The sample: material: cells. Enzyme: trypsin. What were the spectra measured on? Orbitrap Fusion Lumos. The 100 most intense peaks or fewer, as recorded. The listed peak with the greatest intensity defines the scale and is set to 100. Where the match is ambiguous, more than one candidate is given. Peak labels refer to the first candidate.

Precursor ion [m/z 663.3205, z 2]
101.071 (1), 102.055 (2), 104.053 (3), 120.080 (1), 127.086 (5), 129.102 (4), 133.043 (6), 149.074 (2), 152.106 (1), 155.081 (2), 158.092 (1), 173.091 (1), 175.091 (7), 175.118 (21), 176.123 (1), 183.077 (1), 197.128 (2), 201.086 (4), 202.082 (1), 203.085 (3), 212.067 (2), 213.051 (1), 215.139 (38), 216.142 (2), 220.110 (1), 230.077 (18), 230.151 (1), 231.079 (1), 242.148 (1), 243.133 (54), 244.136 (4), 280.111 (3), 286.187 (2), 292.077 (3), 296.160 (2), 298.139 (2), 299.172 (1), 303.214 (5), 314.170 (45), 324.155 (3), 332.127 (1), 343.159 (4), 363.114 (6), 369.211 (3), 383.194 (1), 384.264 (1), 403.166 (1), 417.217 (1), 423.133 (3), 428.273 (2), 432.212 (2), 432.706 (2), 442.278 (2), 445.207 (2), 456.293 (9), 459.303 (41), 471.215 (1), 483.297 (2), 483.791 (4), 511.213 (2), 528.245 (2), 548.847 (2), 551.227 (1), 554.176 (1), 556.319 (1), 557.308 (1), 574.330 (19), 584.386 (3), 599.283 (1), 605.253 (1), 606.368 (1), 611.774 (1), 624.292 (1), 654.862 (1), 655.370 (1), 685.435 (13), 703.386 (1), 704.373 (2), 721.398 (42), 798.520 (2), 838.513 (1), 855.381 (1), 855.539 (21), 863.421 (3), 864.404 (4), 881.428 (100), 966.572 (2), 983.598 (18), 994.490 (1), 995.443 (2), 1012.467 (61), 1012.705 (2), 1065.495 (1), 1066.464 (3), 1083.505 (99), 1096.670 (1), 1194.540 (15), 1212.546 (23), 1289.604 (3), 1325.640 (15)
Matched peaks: [(175.12, "y1 +R"), (303.21, "y2 +K"), (459.30, "y4 +GV"), (574.33, "y5 +D"), (721.40, "y6 +F"), (881.43, "y7 +C[Carbamidomethyl]"), (1012.47, "y8 +M"), (1083.51, "y9 +A"), (1212.55, "y10 +E"), (243.13, "b2 +LE"), (314.17, "b3 +A"), (445.21, "b4 +M"), (158.09, "y1-NH3"), (286.19, "y2-NH3"), (442.28, "y4-NH3"), (556.32, "y5-H2O"), (557.31, "y5-NH3"), (703.39, "y6-H2O"), (704.37, "y6-NH3"), (863.42, "y7-H2O"), (864.40, "y7-NH3"), (432.21, "y7-H2O^2+"), (432.71, "y7-NH3^2+"), (995.44, "y8-NH3"), (1065.50, "y9-H2O"), (1194.54, "y10-H2O"), (296.16, "b3-H2O"), (215.14, "a2"), (417.22, "a4"), (173.09, "internal EA-CO"), (175.09, "internal AM-CO"), (183.08, "internal EA-H2O"), (201.09, "internal EA"), (203.09, "internal AM"), (292.08, "internal MC[Carbamidomethyl]"), (332.13, "internal EAM"), (363.11, "internal AMC[Carbamidomethyl]"), (423.13, "internal C[Carbamidomethyl]FD"), (554.18, "internal MC[Carbamidomethyl]FD"), (102.06, "immonium E"), (104.05, "immonium M"), (120.08, "immonium F"), (133.04, "immonium C(cam)"), (176.12, "y1 13C"), (216.14, "a2 13C"), (244.14, "b2 13C")]
Best candidate: LEAMC[Carbamidomethyl]FDGVKR
Match confidence: 0.99
Could also be: nothing close
Chemical formula: C56H92N16O17S2; Calculated monoisotopic mass: 1324.6268 Da; Share of listed intensity explained: 78%; Backbone bonds with an ion: 9 of 10; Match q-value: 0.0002; Measured neutral mass: 1324.626 Da; Stretches of unproven order: G8-V9